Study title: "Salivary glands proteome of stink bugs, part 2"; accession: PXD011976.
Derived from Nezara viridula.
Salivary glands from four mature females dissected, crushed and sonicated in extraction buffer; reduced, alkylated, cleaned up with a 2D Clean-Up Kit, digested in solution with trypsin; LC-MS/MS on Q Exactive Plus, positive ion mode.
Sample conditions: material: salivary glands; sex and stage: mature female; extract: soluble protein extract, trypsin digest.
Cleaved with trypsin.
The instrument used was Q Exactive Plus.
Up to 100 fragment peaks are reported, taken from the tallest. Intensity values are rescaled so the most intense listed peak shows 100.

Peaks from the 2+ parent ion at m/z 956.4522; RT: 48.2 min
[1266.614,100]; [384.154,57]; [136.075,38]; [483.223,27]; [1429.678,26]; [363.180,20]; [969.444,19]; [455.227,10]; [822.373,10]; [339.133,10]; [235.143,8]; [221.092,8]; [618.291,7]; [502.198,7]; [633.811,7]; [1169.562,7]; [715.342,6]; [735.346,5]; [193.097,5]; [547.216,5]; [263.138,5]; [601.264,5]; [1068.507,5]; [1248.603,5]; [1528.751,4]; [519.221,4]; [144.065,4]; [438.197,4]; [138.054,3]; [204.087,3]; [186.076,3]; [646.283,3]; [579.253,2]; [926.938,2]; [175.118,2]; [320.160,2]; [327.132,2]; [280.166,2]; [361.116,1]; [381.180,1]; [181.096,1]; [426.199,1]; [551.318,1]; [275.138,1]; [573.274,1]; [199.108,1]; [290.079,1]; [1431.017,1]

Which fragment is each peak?
136.075 is imm(Y), 175.118 is y1, 181.096 is internal PT-H2O, 193.097 is a2, 199.108 is internal PT, 221.092 is b2, 235.143 is internal YV-CO, 263.138 is internal YV, 327.132 is internal YY, 363.180 is y3, 384.154 is b3, 426.199 is internal YYV, 455.227 is a4, 483.223 is b4, 579.253 is y5, 618.291 is a5, 633.811 is y12++, 646.283 is b5, 715.342 is y13++, 735.346 is y7, 822.373 is y8, 969.444 is y9, 1068.507 is y10, 1169.562 is y11, 1248.603 is y12-H2O, 1266.614 is y12, 1429.678 is y13, 1528.751 is y14

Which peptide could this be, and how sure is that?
{"GYYVYPTVFSGVTDGMR": "99%"}